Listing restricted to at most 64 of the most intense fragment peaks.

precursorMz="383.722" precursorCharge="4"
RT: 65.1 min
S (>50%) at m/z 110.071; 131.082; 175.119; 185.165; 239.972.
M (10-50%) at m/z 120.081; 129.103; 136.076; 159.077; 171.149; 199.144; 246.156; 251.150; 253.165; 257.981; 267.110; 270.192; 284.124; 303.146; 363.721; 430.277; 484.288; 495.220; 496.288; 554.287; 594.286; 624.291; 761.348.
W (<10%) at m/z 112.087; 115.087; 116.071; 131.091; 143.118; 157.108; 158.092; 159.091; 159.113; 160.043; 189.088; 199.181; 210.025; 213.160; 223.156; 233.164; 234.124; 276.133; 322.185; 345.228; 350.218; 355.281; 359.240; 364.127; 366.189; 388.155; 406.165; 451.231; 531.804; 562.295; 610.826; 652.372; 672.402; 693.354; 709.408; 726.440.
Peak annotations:
185.165 → a2
110.071 → imm(H)
175.119 → y1
363.721 → y6^2
270.192 → y2-H2O
495.220 → internal-LHED
554.287 → y9^2
213.160 → b2
112.087 → imm(R-NH3)
158.092 → y1-NH3
726.440 → y6
709.408 → y6-NH3
610.826 → y10^2
157.108 → y1-H2O
350.218 → internal-VLH
345.228 → y3
Possible peptides:
1. LVVLHEDPQRGLR, almost certain, 99%
Mods: none
Calculated mass: 1530.8631 Da
Bonds covered: 6 of 12
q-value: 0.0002
Source protein: Uncharacterized protein (LtaPh_0303100, A0A640K7A1)
Position in protein: 437-449
Stretches of unproven order: L1-V2, H5-D7, P8-R10, G11-L12

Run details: The study's record names Leishmania tarentolae and Trypanosoma cruzi cruzi. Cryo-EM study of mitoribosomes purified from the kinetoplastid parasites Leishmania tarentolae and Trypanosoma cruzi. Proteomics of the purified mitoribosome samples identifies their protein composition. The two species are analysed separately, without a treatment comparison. Proteolysis was carried out with trypsin. Instrument: Q Exactive (fragmentation by HCD).